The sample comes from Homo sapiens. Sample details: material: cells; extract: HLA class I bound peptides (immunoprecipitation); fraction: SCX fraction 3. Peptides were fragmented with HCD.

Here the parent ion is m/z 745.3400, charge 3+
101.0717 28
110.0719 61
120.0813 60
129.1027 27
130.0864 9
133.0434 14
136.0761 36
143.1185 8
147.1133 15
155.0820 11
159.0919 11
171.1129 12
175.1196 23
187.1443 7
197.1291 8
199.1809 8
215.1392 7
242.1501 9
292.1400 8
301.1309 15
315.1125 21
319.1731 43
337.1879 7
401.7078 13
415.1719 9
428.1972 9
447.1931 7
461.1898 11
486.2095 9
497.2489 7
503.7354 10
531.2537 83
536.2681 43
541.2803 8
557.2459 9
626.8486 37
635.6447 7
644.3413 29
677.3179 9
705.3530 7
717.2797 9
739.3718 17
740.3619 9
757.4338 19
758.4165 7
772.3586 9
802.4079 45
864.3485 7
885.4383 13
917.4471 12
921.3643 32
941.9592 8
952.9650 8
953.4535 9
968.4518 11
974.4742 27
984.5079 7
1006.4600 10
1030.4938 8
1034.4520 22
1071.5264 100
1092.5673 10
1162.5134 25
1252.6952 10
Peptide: YNHAAC[Carbamidomethyl]FGLQPGC[Carbamidomethyl]LLPDGSR via the M+1 peak (70%) / YNHAAC[Carbamidomethyl]FGLQ[Deamidated]PGC[Carbamidomethyl]LLPDGSR (15%)
The extra dalton could be deamidation or an isotope peak.
Protein match: Neurolysin, mitochondrial (NLN, Q9BYT8) | Location: 446-465 | Precursor neutral mass: 2232.998 Da (M+1 peak)
Interpreted peaks (first sequence):
ion	m/z
y10	1071.5264
y5	531.2537
Imm-H	110.0719
Imm-F	120.0813
y10^2	536.2681
y3	319.1731
Imm-Y	136.0761
b8	921.3643
y6	644.3413
Imm-Q	101.0717
y9	974.4742
b10	1162.5134
y1	175.1196
b9	1034.4520
internal-PGC[Carbamidomethyl]	315.1125
Imm-C(cam)	133.0434
internal-GL	171.1129
y8	917.4471
internal-PG	155.0820
b8^2	461.1898
a9	1006.4600
internal-LQ	242.1501
b3	415.1719
b6	717.2797
internal-PGC[Carbamidomethyl]L	428.1972
b4	486.2095
b5	557.2459
internal-GL-28	143.1185
internal-PGC[Carbamidomethyl]LL	541.2803
b7	864.3485